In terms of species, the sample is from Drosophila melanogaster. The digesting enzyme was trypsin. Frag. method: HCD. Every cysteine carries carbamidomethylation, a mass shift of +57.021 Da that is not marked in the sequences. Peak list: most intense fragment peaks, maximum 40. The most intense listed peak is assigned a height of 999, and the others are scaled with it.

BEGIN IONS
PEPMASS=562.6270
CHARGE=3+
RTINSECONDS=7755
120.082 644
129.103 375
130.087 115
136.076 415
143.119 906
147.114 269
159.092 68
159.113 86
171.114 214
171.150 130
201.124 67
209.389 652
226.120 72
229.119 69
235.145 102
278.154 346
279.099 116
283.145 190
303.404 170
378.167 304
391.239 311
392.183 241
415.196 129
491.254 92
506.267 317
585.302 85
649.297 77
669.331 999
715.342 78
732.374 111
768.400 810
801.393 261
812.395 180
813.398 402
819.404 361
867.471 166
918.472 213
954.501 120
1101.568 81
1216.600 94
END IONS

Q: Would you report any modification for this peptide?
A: No reportable modification.

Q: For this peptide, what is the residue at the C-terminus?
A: Lysine, written K.

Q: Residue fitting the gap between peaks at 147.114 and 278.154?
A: The gap comes to 131.040. The residue that fits is methionine (M), residue mass 131.040.

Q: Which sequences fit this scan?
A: GLGNKDFSVVYDLMK - high, 99%

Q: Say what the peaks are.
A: {"y5": 669.331, "a2": 143.119, "y6": 768.400, "imm. F": 120.082, "imm. Y": 136.076, "y1-H2O": 129.103, "b8": 819.404, "y2": 278.154, "y4": 506.267, "y3": 391.239, "int. VYD": 378.167, "y1": 147.114, "b8-H2O": 801.393, "int. YDL": 392.183, "b2": 171.114, "b9": 918.472, "y7": 867.471, "int. GNKD": 415.196, "y8": 954.501, "int. YD": 279.099, "y1-NH3": 130.087, "b7": 732.374, "y10": 1216.600, "int. VYDL": 491.254, "b6": 585.302, "y9": 1101.568, "b7-NH3": 715.342, "int. DL": 229.119, "int. DL-CO": 201.124}

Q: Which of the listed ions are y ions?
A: y1, y2, y3, y4, y5, y6, y7, y8, y9 and y10.

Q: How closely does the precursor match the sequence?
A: Referenced to the computed m/z of 562.6238, the error is +5.8 ppm.